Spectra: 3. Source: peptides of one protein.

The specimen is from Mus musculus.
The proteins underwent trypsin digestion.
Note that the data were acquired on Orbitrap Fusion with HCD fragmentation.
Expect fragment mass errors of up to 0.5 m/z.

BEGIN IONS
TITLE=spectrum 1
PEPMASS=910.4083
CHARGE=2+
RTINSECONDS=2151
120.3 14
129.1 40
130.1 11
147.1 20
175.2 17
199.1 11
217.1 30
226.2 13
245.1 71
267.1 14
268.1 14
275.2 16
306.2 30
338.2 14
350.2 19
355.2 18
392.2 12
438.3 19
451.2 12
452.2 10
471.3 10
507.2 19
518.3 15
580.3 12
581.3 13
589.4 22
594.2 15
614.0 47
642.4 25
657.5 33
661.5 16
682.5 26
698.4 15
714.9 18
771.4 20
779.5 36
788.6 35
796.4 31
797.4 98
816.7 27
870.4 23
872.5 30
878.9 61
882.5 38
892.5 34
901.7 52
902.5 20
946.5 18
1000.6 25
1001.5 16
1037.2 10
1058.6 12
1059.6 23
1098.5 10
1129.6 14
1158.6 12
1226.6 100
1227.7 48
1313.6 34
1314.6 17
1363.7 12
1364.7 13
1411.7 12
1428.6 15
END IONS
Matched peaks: 120.3 imm(F), 129.1 y(1)-H2O+, 147.1 y(1)+, 217.1 a(2)+, 245.1 b(2)+, 275.2 y(2)+, 392.2 b(3)+, 438.3 y(3)+, 507.2 b(4)+, 594.2 b(5)+, 614.0 y(10)++, 642.4 y(5)+, 657.5 y(11)++, 714.9 y(12)++, 771.4 y(6)+, 788.6 y(13)++, 872.5 y(7)+, 901.7 precursor-H2O++, 1000.6 y(8)+, 1001.5 y(8)+ 13C, 1129.6 y(9)+, 1226.6 y(10)+, 1227.7 y(10)+ 13C, 1313.6 y(11)+, 1314.6 y(11)+ 13C, 1411.7 y(12)-NH3+, 1428.6 y(12)+
Candidate: DEFDSPEQTEGFYKK (prob. 99%)

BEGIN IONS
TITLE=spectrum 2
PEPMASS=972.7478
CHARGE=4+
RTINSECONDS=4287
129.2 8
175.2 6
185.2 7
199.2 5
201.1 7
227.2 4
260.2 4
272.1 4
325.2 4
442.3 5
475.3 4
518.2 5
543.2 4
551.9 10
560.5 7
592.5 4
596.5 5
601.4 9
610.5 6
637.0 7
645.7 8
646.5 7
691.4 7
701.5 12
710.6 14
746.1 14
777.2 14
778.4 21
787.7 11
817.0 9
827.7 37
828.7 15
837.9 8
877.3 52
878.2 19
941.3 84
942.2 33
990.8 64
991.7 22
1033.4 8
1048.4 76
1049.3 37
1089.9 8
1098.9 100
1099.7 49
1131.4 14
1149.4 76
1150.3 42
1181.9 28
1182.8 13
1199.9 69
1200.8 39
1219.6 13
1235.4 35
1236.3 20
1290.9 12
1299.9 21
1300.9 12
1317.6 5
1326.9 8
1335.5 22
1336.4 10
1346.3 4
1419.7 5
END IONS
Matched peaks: 175.2 y(1)+, 260.2 b(2)+, 475.3 b(5)+, 601.4 b(13)-H2O++, 610.5 b(13)++, 645.7 b(14)++, 691.4 b(7)+, 701.5 y(5)+, 710.6 b(15)++, 746.1 b(16)++, 777.2 y(13)++, 778.4 b(8)+, 827.7 y(14)++, 837.9 b(18)-H2O++, 877.3 y(15)++, 941.3 y(16)++, 990.8 y(17)++, 1033.4 b(11)+, 1048.4 y(18)++, 1098.9 y(19)++, 1149.4 y(20)++, 1199.9 y(21)++, 1219.6 b(13)+, 1235.4 y(22)++, 1290.9 y(23)-H2O++ or b(14)+, 1299.9 y(23)++, 1335.5 y(24)++, 1419.7 b(15)+
Candidate: MKGSASESPSASVAEATTTDVQVTPTALLQLDREQIR (prob. 99%)

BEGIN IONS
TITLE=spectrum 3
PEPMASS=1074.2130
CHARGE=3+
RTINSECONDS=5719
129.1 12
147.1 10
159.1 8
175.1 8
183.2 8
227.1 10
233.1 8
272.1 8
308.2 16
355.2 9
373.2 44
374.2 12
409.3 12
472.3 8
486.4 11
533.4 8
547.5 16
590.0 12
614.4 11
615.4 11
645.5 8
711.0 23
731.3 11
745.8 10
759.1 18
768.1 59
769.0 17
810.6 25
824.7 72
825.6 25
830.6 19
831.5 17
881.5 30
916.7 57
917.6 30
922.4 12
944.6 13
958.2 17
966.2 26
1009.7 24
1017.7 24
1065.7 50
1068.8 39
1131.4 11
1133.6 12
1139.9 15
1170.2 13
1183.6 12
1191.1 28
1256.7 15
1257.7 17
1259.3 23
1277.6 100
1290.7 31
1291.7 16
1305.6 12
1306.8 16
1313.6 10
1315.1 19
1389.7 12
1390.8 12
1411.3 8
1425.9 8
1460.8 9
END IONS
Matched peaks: 129.1 y(1)-H2O+, 147.1 y(1)+, 308.2 b(3)+, 355.2 y(3)-H2O+, 373.2 y(3)+, 374.2 y(3)+ 13C, 409.3 b(4)+, 472.3 y(8)++, 486.4 y(4)+, 547.5 b(10)++, 614.4 y(5)+, 711.0 b(13)++, 759.1 b(14)-H2O++, 768.1 b(14)++, 824.7 b(15)++, 830.6 y(7)+, 916.7 b(17)++, 966.2 b(18)++, 1009.7 b(19)++, 1017.7 y(27)+++, 1133.6 y(20)++, 1139.9 b(21)++, 1277.6 a(12)+, 1290.7 y(11)+, 1291.7 y(11)+ 13C, 1305.6 b(12)+, 1389.7 y(12)+, 1390.8 y(12)+ 13C, 1460.8 y(13)+
Candidate: IGHTGMETEHIVDNILAVSEMLSEKLPEK (prob. 99%)

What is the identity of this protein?
Ribosomal L1 domain-containing protein 1 (Rsl1d1, Q8BVY0).

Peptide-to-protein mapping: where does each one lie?
MKGSASESPSASVAEATTTDVQVTPTALLQLDREQIR (1-37), DEFDSPEQTEGFYKK (101-115), IGHTGMETEHIVDNILAVSEMLSEKLPEK (215-243).

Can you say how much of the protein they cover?
Sequence coverage: 81/452 residues, 18%.